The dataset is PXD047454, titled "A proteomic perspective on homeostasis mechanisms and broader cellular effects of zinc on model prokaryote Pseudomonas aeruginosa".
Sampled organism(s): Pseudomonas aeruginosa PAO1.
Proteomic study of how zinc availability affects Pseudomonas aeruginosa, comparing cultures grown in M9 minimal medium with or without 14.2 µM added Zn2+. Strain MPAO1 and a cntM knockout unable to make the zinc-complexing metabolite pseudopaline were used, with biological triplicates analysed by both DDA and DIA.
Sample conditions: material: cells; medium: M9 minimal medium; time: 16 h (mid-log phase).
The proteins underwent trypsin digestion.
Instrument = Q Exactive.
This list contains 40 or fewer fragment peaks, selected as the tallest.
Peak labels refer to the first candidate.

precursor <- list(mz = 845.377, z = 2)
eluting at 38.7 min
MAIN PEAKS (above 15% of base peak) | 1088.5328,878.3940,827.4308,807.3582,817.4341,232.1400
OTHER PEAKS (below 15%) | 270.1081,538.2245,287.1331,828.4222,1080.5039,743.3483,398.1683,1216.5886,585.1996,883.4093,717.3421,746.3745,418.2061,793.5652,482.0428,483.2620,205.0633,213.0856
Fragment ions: 205.0633 [b2]; 213.0856 [int PD]; 232.1400 [y2]; 270.1081 [int GPD]; 398.1683 [int GPDQ]; 418.2061 [y4]; 538.2245 [b6-CH4SO]; 585.1996 [b6-NH3]; 743.3483 [y15++]; 807.3582 [y8]; 878.3940 [y9]; 1088.5328 [y11]; 1216.5886 [y12]
Best hit: GM[+15.9949]GPDQPIASNSTADGR (confidence 90%)
Mods: oxidation on M2
Chemical formula: C66H108N22O28S
Theoretical neutral mass: 1688.7424 Da
From protein: OmpA-like domain-containing protein (PA0833, Q9I5A7)
Species: Pseudomonas aeruginosa
Order not shown by the fragments: G1-M2, G3-D5, P7-I8, S10-T13, A14-D15, G16-R17